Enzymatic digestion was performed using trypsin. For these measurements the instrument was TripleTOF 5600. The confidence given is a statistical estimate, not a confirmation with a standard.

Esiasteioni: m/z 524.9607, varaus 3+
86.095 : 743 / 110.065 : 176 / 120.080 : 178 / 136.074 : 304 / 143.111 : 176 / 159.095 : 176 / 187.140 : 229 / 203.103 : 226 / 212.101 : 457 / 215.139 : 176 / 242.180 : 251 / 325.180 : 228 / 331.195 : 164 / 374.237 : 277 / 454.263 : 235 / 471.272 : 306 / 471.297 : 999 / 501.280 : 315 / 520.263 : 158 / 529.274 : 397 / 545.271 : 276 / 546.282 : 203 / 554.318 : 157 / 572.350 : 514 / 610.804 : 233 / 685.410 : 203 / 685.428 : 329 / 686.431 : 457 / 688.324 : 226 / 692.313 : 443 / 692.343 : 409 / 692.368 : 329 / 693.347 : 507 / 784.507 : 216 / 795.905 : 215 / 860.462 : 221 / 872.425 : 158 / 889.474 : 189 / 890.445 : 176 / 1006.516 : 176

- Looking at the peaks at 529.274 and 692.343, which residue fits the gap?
  Between the peaks lies a gap of 163.069, matching tyrosine (Y), for which the residue mass is 163.063.

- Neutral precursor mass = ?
  It is 1571.860 Da, since (m/z − 1.00728) × 3 gives that value.

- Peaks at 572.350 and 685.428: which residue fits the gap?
  The residue matching the gap of 113.078 is leucine or isoleucine (L/I), residue mass 113.084.

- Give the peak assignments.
  374.237 -> y3, 471.297 -> y4, 572.350 -> y5, 685.428 -> y6, 784.507 -> y7, 529.274 -> b5, 692.343 -> b6, 454.263 -> y4-NH3, 545.271 -> PGINY internal, 86.095 -> imm(L/I), 120.080 -> imm(F), 136.074 -> imm(Y)

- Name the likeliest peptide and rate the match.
  1) FPGINYPVLTPNLK (confidence 0.99)

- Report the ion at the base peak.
  For m/z 471.297, the assignment is y4: the last 4 residues (PNLK), charge 1+.

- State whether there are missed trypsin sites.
  Count: 0.